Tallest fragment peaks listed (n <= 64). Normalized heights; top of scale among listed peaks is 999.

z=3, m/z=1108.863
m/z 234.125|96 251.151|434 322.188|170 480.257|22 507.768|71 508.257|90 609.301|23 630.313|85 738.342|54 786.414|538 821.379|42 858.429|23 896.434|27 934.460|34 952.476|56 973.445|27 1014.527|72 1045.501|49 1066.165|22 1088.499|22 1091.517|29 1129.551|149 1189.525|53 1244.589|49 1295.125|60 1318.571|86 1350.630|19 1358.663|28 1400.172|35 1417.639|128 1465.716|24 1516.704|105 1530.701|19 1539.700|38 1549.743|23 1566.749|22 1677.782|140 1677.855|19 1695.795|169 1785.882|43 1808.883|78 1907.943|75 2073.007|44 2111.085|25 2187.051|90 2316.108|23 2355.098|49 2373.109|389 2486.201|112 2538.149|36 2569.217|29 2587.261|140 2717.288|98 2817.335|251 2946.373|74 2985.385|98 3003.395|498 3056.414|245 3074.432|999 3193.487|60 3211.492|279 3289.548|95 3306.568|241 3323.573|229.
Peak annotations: [(786.414, "y6"), (1014.527, "y8"), (507.768, "y8++"), (1129.551, "y9"), (1244.589, "y10"), (1785.882, "y15"), (2073.007, "y18"), (2187.051, "y19"), (2316.108, "y20"), (2373.109, "y21"), (2486.201, "y22"), (2587.261, "y23"), (1358.663, "y24++"), (2817.335, "y25"), (2946.373, "y26"), (3003.395, "y27"), (3074.432, "y28"), (3211.492, "y29"), (251.151, "b2"), (322.188, "b3"), (508.257, "b5"), (609.301, "b6"), (738.342, "b7"), (952.476, "b9"), (1539.700, "b15"), (2355.098, "y21-H2O"), (2569.217, "y23-H2O"), (1400.172, "y25-H2O++"), (2985.385, "y27-H2O"), (3056.414, "y28-H2O"), (3193.487, "y29-H2O"), (821.379, "b8-H2O"), (934.460, "b9-H2O"), (1566.749, "b29-H2O++"), (480.257, "a5")]
Assignment: LHAGETETIGENGTEIVVETDDIDHFGNRR
Probability: 99%
Monoisotopic mass: 3323.5654 Da
Share of listed intensity explained: 72%
Taxon: Streptomyces rimosus
Observed mass: 3323.567 Da
Order taken from the database: G13-E15, I16-T20, I23-D24, H25-R30

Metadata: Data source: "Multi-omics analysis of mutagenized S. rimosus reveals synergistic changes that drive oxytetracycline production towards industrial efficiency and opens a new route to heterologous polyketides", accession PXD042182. The sample is from Streptomyces rimosus subsp. rimosus. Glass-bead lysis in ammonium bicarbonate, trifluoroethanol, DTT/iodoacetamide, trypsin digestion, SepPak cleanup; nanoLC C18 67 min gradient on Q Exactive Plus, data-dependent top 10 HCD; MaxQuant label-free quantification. The protease used was trypsin. Multiply charged fragments may be listed at their singly charged m/z, since the data were charge-deconvoluted.